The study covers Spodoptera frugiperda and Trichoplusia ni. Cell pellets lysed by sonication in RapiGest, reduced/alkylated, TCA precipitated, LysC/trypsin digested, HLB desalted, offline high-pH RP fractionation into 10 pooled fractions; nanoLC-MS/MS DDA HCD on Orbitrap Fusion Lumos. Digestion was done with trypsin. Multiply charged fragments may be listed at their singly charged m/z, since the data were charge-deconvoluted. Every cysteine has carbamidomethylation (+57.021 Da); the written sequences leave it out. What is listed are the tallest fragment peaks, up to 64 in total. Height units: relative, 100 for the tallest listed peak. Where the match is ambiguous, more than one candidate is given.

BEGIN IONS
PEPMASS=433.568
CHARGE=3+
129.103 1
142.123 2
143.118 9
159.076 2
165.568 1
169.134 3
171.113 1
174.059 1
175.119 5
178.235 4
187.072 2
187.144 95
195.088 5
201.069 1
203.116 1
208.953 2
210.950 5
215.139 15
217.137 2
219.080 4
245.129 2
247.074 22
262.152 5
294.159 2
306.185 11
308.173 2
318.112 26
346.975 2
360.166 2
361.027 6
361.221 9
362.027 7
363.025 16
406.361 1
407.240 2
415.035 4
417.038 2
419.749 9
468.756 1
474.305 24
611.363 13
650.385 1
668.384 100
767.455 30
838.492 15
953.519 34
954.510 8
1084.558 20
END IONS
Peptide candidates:
1) TLMDAVGHLVSR 99%
Modified residues: none; Formula: C55H95N17O17S; Neutral mass: 1297.682 Da; Stretches of unproven order: T1-L2
Explained peaks: 668.384 y6, 187.144 a2, 953.519 y9, 767.455 y7, 318.112 int MDA, 474.305 y4, 247.074 int MD, 1084.558 y10, 838.492 y8, 215.139 b2, 611.363 y5, 306.185 y5++, 419.749 y8++, 361.221 y3, 143.118 int AV-CO, 262.152 y2, 175.119 y1, 195.088 int GH, 219.080 int MD-CO, 187.072 int DA, 407.240 int VGHL, 159.076 int DA-CO, 308.173 int GHL, 294.159 int VGH, 171.113 int AV